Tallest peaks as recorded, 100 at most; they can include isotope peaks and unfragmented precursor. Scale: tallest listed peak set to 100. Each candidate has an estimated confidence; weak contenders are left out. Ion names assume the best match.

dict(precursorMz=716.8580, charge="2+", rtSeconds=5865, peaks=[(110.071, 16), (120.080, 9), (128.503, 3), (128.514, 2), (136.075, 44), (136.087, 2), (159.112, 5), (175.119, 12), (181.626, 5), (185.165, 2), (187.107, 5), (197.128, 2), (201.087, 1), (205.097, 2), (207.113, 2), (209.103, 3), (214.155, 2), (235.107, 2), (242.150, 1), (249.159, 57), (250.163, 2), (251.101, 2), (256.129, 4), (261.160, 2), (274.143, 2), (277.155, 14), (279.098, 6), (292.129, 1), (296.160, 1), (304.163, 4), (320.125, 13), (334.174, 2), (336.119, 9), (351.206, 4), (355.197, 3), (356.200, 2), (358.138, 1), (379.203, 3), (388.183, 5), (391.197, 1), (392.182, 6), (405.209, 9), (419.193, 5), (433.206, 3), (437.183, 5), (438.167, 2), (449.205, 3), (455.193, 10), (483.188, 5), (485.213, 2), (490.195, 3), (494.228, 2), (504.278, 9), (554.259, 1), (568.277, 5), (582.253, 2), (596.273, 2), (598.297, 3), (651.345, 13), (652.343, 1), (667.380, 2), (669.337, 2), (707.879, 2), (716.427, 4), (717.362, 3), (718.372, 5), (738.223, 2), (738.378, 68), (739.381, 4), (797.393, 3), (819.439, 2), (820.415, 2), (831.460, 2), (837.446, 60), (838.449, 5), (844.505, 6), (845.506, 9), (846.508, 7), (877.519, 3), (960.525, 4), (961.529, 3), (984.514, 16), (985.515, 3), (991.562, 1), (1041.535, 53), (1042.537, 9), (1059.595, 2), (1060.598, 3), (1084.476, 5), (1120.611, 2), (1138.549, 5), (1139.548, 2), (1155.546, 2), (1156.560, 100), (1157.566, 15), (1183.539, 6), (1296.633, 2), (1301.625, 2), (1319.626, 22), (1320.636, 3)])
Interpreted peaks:
| m/z | ion |
|---|---|
| 175.119 | y1 |
| 304.163 | y2 |
| 405.209 | y3 |
| 504.278 | y4 |
| 651.345 | y5 |
| 738.378 | y6 |
| 837.446 | y7 |
| 984.514 | y8 |
| 1041.535 | y9 |
| 1156.560 | y10 |
| 1319.626 | y11 |
| 277.155 | b2 |
| 392.182 | b3 |
| 449.205 | b4 |
| 596.273 | b5 |
| 388.183 | y3-NH3 |
| 819.439 | y7-H2O |
| 820.415 | y7-NH3 |
| 1138.549 | y10-H2O |
| 1301.625 | y11-H2O |
| 249.159 | a2 |
| 568.277 | a5 |
| 159.112 | internal-VS-CO |
| 187.107 | internal-VS |
| 205.097 | internal-GF |
| 207.113 | internal-SF-CO |
| 235.107 | internal-SF |
| 251.101 | internal-YD-CO |
| 279.098 | internal-YD |
| 320.125 | internal-DGF |
| 334.174 | internal-FVS |
| 336.119 | internal-YDG |
| 391.197 | internal-GFVS |
| 419.193 | internal-DGFV |
| 483.188 | internal-YDGF |
| 120.080 | F immonium |
| 136.075 | Y immonium |
| 250.163 | a2 iso1 |
| 652.343 | y5 iso1 |
| 739.381 | y6 iso1 |
| 838.449 | y7 iso1 |
| 985.515 | y8 iso1 |
| 1042.537 | y9 iso1 |
| 1139.548 | y10-H2O iso1 |
| 1157.566 | y10 iso1 |
| 1320.636 | y11 iso1 |
Proposed sequence: IYDGFVSFVTER (confidence 0.99)
Modifications: none
Chemical formula: C67H97N15O20
Calculated mass: 1431.7034 Da
Matched intensity: 78%
Bond coverage: 11 of 11
Precursor neutral mass: 1431.701 Da
Order taken from the database: none

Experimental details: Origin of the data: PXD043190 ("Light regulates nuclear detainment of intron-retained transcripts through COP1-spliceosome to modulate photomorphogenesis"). Sampled organism(s): Arabidopsis thaliana. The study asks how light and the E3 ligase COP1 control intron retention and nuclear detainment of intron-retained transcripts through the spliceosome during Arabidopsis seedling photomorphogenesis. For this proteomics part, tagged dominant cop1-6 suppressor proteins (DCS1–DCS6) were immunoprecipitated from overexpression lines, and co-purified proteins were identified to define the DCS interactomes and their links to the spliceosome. Recorded for this sample: genotype: DCS3 overexpression (HA tag); treatment: immunoprecipitation bait DCS3 (HA tag). Protein cleavage by trypsin. Fragmentation: HCD; instrument: Orbitrap Fusion.